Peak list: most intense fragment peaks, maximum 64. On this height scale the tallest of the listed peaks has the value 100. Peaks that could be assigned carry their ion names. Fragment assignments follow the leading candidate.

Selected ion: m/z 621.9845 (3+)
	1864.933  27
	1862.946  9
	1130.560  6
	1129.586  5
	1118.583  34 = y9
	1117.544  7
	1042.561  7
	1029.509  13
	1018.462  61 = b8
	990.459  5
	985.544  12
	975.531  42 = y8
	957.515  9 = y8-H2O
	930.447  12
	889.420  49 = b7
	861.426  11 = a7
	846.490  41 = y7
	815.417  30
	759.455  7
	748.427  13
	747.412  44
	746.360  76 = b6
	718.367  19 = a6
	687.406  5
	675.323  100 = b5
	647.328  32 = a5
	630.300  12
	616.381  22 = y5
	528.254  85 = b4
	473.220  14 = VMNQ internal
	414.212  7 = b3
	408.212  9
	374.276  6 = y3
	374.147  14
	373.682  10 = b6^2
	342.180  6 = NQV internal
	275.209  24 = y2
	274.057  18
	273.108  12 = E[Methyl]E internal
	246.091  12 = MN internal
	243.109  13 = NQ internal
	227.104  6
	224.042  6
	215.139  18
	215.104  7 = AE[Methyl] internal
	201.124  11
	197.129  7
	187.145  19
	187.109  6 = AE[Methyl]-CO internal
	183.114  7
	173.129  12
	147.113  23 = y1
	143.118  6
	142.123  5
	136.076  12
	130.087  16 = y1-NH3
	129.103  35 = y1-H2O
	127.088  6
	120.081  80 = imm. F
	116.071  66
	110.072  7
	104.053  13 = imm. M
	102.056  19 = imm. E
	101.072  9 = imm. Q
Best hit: RQENFAE[Methyl]EVMNQVKK (90%)
Modified residues: methylation on E7
Elemental formula: C79H130N24O26S
Calculated mass: 1862.9309 Da
Bond coverage: 10 of 14
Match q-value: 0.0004
Protein match: Elongation factor Ts (tsf, P80700)
Location: 279-293
Measured neutral mass: 1862.932 Da
Residues whose order the peaks leave open: R1-E3, V9-M10, N11-Q12

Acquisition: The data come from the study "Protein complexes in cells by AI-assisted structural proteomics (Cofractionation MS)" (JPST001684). This one is from Bacillus subtilis subsp. subtilis str. 168. Sample details: strain: 168. Digestion: trypsin. The instrument used was Q Exactive.